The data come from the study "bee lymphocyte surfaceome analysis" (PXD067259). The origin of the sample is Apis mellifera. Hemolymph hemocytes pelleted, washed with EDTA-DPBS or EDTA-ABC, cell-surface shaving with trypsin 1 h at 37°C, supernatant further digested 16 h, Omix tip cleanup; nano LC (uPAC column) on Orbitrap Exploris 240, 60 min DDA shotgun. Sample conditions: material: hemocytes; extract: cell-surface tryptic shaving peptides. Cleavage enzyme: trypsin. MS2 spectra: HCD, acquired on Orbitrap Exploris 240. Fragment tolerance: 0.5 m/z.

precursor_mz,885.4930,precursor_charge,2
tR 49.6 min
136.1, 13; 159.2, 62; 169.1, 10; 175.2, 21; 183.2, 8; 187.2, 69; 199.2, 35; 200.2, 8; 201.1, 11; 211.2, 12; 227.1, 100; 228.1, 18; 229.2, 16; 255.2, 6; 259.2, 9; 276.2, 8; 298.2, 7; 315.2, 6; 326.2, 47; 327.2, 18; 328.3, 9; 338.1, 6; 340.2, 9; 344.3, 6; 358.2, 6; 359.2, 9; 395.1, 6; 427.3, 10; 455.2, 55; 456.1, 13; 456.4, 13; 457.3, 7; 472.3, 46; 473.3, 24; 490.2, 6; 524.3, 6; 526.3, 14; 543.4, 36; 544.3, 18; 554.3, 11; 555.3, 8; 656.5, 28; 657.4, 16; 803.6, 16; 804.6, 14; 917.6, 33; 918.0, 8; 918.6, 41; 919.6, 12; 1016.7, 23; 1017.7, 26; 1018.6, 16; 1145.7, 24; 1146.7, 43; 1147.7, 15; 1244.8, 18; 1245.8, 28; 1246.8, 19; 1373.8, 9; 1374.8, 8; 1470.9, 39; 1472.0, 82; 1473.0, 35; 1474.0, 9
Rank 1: SVIPEVEVNFLAPVTR
Assignment confidence: 99%
Chemical formula: C81H132N20O24
Calculated monoisotopic mass: 1768.9723 Da
Precursor mass error: -0.5 ppm
From protein: Fumarylacetoacetate hydrolase domain-containing protein 2A isoform X1 (LOC410635, A0A7M7GA24)
Protein positions: 120-135
Species: Apis mellifera
Precursor neutral mass: 1768.971 Da
Ion assignments:
- 187.2: b2
- 159.2: a2
- 472.3: y4
- 1470.9: y13
- 543.4: y5
- 917.6: y8
- 656.5: y6
- 1145.7: y10
- 1016.7: y9
- 175.2: y1
- 1244.8: y11
- 803.6: y7
- 657.4: y6 M+1
- 526.3: b5
- 169.1: b2-H2O
- 1373.8: y12
- 259.2: y2-NH3
- 1374.8: y12 M+1
- 276.2: y2
- 358.2: y3-NH3